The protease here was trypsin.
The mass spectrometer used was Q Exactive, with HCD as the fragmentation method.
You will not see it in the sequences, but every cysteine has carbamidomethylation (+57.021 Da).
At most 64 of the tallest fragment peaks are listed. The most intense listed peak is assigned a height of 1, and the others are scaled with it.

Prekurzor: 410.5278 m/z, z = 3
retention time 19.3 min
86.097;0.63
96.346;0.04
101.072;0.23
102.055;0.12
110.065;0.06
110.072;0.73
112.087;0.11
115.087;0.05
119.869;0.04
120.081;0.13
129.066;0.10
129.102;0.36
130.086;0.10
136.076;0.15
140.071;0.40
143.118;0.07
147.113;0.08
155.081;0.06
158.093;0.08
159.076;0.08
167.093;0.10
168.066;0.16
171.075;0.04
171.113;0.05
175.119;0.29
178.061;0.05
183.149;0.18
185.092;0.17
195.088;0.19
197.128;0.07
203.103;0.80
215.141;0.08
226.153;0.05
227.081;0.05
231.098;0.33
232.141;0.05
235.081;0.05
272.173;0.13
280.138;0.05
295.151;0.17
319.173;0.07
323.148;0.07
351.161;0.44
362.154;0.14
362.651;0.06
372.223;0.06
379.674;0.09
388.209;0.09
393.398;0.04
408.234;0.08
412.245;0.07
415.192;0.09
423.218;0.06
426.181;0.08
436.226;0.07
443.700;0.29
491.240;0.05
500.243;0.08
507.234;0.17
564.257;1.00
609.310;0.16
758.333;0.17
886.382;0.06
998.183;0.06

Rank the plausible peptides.
TELGAGHGGMSGR 99%

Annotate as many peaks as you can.
L/I immonium (86.097), int. GA-CO (101.072), E immonium (102.055), H immonium (110.072), R-NH3 immonium (112.087), int. GA (129.066), int. LG-CO (143.118), y1-NH3 (158.093), int. GH-CO (167.093), int. LG (171.113), y1 (175.119), int. GH (195.088), a2 (203.103), b2 (231.098), y2 (232.141), y3 (319.173), int. GAGH (323.148), y7++ (351.161), y8++ (379.674), y9++ (415.192), y10++ (443.700), y11-H2O++ (491.240), y11++ (500.243), y5 (507.234), y6 (564.257), y8 (758.333)

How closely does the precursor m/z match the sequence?
Compared with the calculated m/z (410.5279), the error amounts to -0.2 ppm.

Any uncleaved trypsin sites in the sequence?
Zero.